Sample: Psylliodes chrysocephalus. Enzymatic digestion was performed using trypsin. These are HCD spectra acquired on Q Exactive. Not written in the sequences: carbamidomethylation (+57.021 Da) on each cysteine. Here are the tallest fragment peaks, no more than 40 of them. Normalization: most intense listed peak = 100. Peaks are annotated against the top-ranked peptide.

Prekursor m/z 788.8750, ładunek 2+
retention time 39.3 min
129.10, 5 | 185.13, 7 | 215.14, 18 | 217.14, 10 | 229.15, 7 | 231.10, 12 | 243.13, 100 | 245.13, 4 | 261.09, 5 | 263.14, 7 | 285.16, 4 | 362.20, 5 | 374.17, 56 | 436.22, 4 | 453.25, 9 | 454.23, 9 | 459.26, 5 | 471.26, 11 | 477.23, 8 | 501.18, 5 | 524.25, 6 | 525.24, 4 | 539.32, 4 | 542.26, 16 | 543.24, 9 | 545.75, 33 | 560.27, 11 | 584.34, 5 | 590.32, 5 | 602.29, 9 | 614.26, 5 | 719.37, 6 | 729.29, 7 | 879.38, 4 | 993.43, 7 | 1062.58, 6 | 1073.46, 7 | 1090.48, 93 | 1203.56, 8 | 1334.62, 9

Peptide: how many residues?
It contains 13 residues.

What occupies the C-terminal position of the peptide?
It is lysine (K).

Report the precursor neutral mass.
1575.735 Da, found by subtracting 1.00728 from the m/z and multiplying the difference by 2.

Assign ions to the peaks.
mz,ion
129.10,y(1)-H2O
215.14,a(2)
217.14,int ML-CO
243.13,b(2)
245.13,int ML
261.09,int EM
362.20,y(3)
374.17,b(3)
477.23,y(4)
501.18,int PNCE
545.75,y(9)²⁺
590.32,y(5)
602.29,y(10)²⁺
614.26,int PNCEI
719.37,y(6)
729.29,int PNCEID
879.38,y(7)
993.43,y(8)
1073.46,y(9)-NH3
1090.48,y(9)
1203.56,y(10)
1334.62,y(11)

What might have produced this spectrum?
IEMLPNCEIDNTK 0.99

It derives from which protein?
Macro domain-containing protein (PSYICH_LOCUS12972, A0A9P0D0W4), residues 47 to 59.

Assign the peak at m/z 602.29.
m/z 602.29 is assigned as y(10)²⁺, that is, the last 10 residues (LPNCEIDNTK), charge 2+.

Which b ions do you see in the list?
b2 and b3.